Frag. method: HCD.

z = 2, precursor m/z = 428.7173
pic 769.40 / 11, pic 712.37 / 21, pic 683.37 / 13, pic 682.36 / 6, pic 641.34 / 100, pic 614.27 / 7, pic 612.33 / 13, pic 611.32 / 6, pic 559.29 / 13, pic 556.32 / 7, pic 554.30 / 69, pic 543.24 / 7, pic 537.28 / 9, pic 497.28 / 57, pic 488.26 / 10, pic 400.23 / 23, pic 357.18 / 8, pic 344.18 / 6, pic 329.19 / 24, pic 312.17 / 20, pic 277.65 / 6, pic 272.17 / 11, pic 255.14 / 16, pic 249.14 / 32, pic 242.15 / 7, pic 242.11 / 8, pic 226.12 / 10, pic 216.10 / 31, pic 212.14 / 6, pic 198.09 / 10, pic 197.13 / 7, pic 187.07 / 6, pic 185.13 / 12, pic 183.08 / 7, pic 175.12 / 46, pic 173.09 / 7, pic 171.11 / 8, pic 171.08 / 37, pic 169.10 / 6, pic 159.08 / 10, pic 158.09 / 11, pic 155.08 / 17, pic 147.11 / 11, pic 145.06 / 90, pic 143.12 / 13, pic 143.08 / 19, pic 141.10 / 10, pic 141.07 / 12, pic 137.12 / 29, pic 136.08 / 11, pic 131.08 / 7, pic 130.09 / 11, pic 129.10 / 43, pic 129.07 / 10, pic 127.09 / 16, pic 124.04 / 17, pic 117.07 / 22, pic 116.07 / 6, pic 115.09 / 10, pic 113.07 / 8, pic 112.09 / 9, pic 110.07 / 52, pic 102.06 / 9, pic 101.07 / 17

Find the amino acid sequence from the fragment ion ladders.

The precursor, m/z 428.7173 with charge state 2+, has neutral mass 855.420 Da.

y ladder from the C-terminus, baseline water + proton = 19.018:
y1 175.12: +156.10 = R
y2 272.17: +97.05 = P
y3 329.19: +57.02 = G
y4 400.23: +71.04 = A
y5 497.28: +97.05 = P
y6 554.30: +57.02 = G
y7 641.34: +87.04 = S
y8 712.37: +71.03 = A
y9 769.40: +57.03 = G
From the last y ion to the intact peptide (MH+): 87.03 = S

Stepping through the b ions from the N-terminus, beginning from a proton (1.007):
b2 145.06: +144.05 = a gap (could be G + S, in either order)
b3 216.10: +71.04 = A

The matching sequence is SGASGPAGPR, which has a calculated mass of 855.420 Da.

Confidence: 0.99
Peak annotations: 101.07 -> GA-CO internal; 112.09 -> immonium R-NH3; 117.07 -> a2; 127.09 -> GP-CO internal; 129.07 -> GA internal; 131.08 -> AS-CO internal; 141.07 -> AS-H2O internal; 141.10 -> PA-CO internal; 145.06 -> b2; 155.08 -> GP internal; 158.09 -> y1-NH3; 159.08 -> AS internal; 169.10 -> PA internal; 175.12 -> y1; 198.09 -> b3-H2O; 216.10 -> b3; 226.12 -> GPA internal; 242.11 -> SGP internal; 249.14 -> y5 2+; 255.14 -> y2-NH3; 272.17 -> y2; 277.65 -> y6 2+; 312.17 -> y3-NH3; 329.19 -> y3; 400.23 -> y4; 497.28 -> y5; 537.28 -> y6-NH3; 554.30 -> y6; 641.34 -> y7; 712.37 -> y8; 769.40 -> y9